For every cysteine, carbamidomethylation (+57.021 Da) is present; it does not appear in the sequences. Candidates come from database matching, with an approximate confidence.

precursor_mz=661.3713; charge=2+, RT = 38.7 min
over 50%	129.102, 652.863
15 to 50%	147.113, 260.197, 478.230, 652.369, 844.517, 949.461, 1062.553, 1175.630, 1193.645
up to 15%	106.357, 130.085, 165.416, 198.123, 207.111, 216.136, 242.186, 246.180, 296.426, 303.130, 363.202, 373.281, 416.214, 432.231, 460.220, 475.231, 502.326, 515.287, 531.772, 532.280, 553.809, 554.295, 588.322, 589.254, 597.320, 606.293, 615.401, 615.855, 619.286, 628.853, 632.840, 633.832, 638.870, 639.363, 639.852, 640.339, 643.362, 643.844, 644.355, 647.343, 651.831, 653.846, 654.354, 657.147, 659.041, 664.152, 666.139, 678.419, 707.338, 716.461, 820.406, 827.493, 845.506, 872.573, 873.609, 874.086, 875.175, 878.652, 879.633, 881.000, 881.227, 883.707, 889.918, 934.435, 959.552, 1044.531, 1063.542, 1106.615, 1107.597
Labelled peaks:
129.10	y1-H2O
130.09	y1-NH3
147.11	y1
198.12	b2-H2O
216.14	b2
242.19	y2-H2O
260.20	y2
363.20	b3
373.28	y3
460.22	b4-H2O
475.23	b8^2
478.23	b4
502.33	y4
531.77	b9^2
553.81	y9^2
588.32	b10^2
589.25	b5-NH3
597.32	y10^2
606.29	b5
615.40	y5
652.37	precursor-H2O^2
652.86	precursor-NH3^2
707.34	b6
716.46	y6
820.41	b7
827.49	y7-NH3
844.52	y7
949.46	b8
959.55	y8
1044.53	b9-H2O
1062.55	b9
1106.62	y9
1175.63	b10
1193.65	y10
Leading candidate: KSFDQTLEILK
Reliability: 99%
Alternatives: none
Mods: none
Theoretical neutral mass: 1320.7289 Da
Precursor mass error: -0.7 ppm
Backbone bonds with an ion: 10 of 10
Measured neutral mass: 1320.728 Da
Order taken from the database: none

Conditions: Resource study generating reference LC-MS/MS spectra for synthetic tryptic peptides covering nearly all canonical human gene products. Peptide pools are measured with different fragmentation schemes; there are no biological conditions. Sample details: run type: standard. Fragment ions were generated by HCD. No biological sample was used; the peptides were synthesised.